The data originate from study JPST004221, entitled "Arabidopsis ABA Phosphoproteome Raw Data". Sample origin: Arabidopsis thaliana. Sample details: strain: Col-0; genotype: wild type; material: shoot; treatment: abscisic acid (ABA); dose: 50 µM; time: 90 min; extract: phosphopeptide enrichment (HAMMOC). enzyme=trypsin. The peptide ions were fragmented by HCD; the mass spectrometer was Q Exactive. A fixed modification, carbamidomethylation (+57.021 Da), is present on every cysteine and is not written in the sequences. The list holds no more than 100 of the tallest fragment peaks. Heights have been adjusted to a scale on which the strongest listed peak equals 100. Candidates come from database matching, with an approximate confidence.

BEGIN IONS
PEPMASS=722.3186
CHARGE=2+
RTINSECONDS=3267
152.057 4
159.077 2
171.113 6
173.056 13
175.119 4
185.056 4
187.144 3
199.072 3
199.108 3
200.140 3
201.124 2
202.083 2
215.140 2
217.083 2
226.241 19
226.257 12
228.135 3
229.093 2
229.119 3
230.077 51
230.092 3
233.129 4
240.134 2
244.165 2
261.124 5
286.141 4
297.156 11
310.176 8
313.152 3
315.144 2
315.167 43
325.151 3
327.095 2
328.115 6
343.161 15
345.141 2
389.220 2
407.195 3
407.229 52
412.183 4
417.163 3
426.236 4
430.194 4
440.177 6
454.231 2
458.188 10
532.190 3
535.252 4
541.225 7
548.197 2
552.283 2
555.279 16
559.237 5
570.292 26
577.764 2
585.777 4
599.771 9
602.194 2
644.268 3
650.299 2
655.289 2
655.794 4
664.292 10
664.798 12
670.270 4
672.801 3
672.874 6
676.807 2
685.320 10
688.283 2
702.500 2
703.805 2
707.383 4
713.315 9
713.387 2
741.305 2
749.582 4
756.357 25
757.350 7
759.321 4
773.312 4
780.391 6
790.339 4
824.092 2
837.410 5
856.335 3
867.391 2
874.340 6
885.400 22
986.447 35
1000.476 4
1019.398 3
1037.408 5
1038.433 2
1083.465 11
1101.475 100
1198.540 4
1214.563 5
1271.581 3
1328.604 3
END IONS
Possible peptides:
#1 N(+0.98)GGIDTEADYPYK [99%]
Modified residues: deamidation on N1
Molecular formula: C63H90N14O25
Theoretical neutral mass: 1442.6202 Da
Mass error: +1.7 ppm
Matched intensity: 69%
Bond coverage: 11 of 12
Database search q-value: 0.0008
Residues the ladder does not order: Y12-K13
Marked peaks:
y2 +YK 310.176
y3 +P 407.229
y4 +Y 570.292
y5 +D 685.320
y6 +A 756.357
y7 +E 885.400
y8 +T 986.447
y9 +D 1101.475
y10 +I 1214.563
y11 +G 1271.581
y12 +G 1328.604
b2 +N(+0.98)G 173.056
b3 +G 230.077
b4 +I 343.161
b5 +D 458.188
b6 +T 559.237
b7 +E 688.283
b8 +A 759.321
b9 +D 874.340
b10 +Y 1037.408
y3-H2O 389.220
y4-H2O 552.283
y7-H2O 867.391
y9-H2O 1083.465
y12-H2O++ 655.794
b4-H2O 325.151
b5-H2O 440.177
b6-H2O 541.225
b7-H2O 670.270
b8-H2O 741.305
b9-H2O 856.335
b10-H2O 1019.398
a3 202.083
a4 315.167
a5 430.194
prec-H2O++ 713.315
int. GI 171.113
int. DT-H2O 199.072
int. ID-CO 201.124
int. DT 217.083
int. GGI 228.135
int. ID 229.119
int. YP-CO 233.129
int. YP 261.124
int. GID 286.141
int. DTEA 417.163